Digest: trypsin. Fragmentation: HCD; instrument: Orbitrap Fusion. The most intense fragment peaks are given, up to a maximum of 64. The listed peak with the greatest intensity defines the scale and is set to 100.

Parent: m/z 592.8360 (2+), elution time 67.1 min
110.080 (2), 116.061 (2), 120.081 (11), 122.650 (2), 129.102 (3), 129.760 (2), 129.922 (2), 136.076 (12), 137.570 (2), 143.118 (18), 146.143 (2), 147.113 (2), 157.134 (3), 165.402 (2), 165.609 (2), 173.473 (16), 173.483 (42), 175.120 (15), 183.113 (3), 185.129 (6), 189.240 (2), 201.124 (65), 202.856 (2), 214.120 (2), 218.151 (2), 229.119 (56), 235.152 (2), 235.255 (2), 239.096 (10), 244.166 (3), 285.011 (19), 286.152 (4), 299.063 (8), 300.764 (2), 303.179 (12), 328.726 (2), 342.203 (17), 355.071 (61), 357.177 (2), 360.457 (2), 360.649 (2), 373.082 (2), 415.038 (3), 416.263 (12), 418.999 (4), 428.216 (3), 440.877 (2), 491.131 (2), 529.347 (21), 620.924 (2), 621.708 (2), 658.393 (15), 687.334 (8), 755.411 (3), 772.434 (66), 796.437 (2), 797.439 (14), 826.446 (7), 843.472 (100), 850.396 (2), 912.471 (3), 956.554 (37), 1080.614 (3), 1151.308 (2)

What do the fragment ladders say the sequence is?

Neutral precursor mass: 1183.657 Da, from m/z 592.8360 at charge 2+.

y series from the C-terminal end, starting value H2O + H+ (19.018):
y1 175.120: +156.102 = R
y2 303.179: +128.059 = Q
y3 416.263: +113.084 = L/I
y4 529.347: +113.084 = L/I
y5 658.393: +129.046 = E
y6 772.434: +114.041 = N
y7 843.472: +71.038 = A
y8 956.554: +113.082 = L/I
Between the last y ion and the whole peptide (MH+): 228.11 = a gap that could be D + L/I, or E + V, or M + P

From a start of one proton (1.007), the b ions read from the N-terminal end:
b2 229.119: +228.112 = a gap that could be D + L/I, or E + V, or M + P
b3 342.203: +113.084 = L/I

So far the sequence reads <228.112>LANELLQR, with masses in place of the unread parts. L is written for L/I.

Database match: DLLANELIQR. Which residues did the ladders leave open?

DL accounts for the 228.112 gap (calc. 228.111).
Whole peptide: calculated 1183.656 Da, measured 1183.657.

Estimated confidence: 99%
Marked peaks: 175.120 y1, 303.179 y2, 416.263 y3, 529.347 y4, 658.393 y5, 772.434 y6, 843.472 y7, 956.554 y8, 229.119 b2, 342.203 b3, 286.152 y2-NH3, 755.411 y6-NH3, 826.446 y7-NH3, 201.124 a2, 157.134 internal-LA-CO, 185.129 internal-LA, 357.177 internal-NEL, 428.216 internal-LANE